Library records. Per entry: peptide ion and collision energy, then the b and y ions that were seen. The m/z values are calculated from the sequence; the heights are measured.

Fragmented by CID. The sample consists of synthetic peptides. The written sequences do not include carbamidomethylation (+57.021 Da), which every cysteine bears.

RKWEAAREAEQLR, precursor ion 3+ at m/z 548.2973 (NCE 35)
175.119 20 y1
285.203 2 b2
288.203 4 y2
336.185 2 b5^2+
371.703 2 b6^2+
416.262 21 y3
449.754 15 b7^2+
451.246 5 y7^2+
471.283 4 b3
486.765 5 y8^2+
514.275 14 b8^2+
522.283 100 y9^2+
586.805 6 y10^2+
600.325 33 b4
614.315 25 b10^2+
616.341 18 y5
671.362 7 b5
678.344 48 b11^2+
679.844 31 y11^2+
734.886 35 b12^2+
742.399 6 b6
743.892 66 y12^2+
745.384 36 y6

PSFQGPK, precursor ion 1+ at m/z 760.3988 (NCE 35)
244.166 14 y2
301.187 67 y3
332.160 12 b3
429.246 48 y4
460.219 54 b4
517.241 37 b5
576.314 100 y5
614.293 27 b6
663.346 51 y6

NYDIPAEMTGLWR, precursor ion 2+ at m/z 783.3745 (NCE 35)
278.114 10 b2
361.198 2 y2
393.140 21 b3
506.225 22 b4
530.766 1 y9^2+
531.304 5 y4
587.308 2 y10^2+
603.277 1 b5
632.352 2 y5
674.314 2 b6
726.353 14 y12^2+
763.392 8 y6
803.357 2 b7
892.435 3 y7
934.398 2 b8
963.472 3 y8
1035.445 3 b9
1060.524 100 y9
1173.609 5 y10
1205.551 2 b11
1288.635 8 y11
1391.630 1 b12